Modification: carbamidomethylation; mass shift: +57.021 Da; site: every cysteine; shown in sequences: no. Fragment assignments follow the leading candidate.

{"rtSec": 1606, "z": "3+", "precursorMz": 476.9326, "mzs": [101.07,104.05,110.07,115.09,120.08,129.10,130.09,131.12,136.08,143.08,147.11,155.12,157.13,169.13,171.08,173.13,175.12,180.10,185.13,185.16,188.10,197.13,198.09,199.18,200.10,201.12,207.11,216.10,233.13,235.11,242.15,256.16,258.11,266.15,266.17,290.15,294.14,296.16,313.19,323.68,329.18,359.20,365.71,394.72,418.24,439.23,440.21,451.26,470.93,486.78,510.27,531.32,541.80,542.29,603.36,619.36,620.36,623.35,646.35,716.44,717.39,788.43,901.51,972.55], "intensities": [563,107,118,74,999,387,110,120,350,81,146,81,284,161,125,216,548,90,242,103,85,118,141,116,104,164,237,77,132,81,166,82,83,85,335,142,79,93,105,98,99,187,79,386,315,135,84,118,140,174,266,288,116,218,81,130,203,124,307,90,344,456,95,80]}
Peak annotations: 175.12: y1 +R; 290.15: y2 +D; 418.24: y3 +K; 531.32: y4 +I; 266.17: y4++; 646.35: y5 +D; 323.68: y5++; 717.39: y6 +A; 359.20: y6++; 788.43: y7 +A; 394.72: y7++; 901.51: y8 +L; 451.26: y8++; 972.55: y9 +A; 486.78: y9++; 216.10: b2 +QS; 329.18: b3 +L; 541.80: y10-H2O++; 542.29: y10-NH3++; 198.09: b2-H2O; 439.23: b4-H2O; 440.21: b4-NH3; 510.27: b5-H2O; 623.35: b6-H2O; 101.07: a1; 188.10: a2; 470.93: prec-H2O+++; 115.09: internal AA-CO; 143.08: internal AA; 157.13: internal AL-CO; 173.13: internal SL-CO; 185.13: internal AL; 200.10: internal QA; 201.12: internal SL; 242.15: internal LQ; 256.16: internal ALA; 258.11: internal AAD; 313.19: internal LQA
Candidates, best first:
  QSLQALAADIKDR: 99%
Modifications: none; Elemental formula: C60H105N19O21; Precursor mass error: +1.9 ppm; Intensity explained: 63%; Cleavages seen: 11 of 12; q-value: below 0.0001; Protein's organism: Aliivibrio salmonicida; Order not fixed by the main ion series: Q1-S2

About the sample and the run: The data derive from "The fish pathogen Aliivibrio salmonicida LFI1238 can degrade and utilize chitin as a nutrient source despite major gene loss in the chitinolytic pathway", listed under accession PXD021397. Species: Aliivibrio salmonicida LFI1238. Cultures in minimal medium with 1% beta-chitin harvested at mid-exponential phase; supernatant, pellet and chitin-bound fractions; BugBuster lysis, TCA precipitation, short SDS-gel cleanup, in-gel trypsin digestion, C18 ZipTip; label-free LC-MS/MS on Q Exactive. Conditions of this sample: strain: LFI1238; medium: minimal medium with 1% beta-chitin as sole carbon source; time: mid-exponential phase. Digestion of the proteins employed trypsin. Tandem mass spectra were obtained on Q Exactive by means of HCD fragmentation.